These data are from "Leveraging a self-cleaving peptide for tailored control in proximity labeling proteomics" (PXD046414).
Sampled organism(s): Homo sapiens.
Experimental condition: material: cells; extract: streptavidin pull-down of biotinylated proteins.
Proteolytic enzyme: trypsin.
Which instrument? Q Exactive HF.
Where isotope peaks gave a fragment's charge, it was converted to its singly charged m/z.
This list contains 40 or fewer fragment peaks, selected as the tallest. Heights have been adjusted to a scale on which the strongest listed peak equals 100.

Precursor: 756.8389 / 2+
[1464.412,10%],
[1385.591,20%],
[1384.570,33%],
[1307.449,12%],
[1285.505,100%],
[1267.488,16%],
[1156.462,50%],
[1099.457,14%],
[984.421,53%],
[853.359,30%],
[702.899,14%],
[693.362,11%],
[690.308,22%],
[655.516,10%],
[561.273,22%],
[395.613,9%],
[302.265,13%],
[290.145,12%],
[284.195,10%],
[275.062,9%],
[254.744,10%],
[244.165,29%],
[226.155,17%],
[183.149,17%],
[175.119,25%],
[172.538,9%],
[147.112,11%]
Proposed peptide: KVEGDMYESANNR
How sure: 99%
Alternatives: none in contention
Modifications: none; Formula: C61H97N19O24S; Precursor error: -2.8 ppm; Matched intensity: 57%; Bond coverage: 8 of 12; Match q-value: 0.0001; From protein: Histone acetyltransferase p300 (EP300, Q09472); Residues: 614-626; Order not shown by the fragments: M6-Y7, S9-N12
What each peak is:
- 175.119: y1
- 561.273: y5
- 690.308: y6
- 984.421: y8
- 1099.457: y9
- 1156.462: y10
- 1267.488: y11-18
- 1285.505: y11
- 1384.570: y12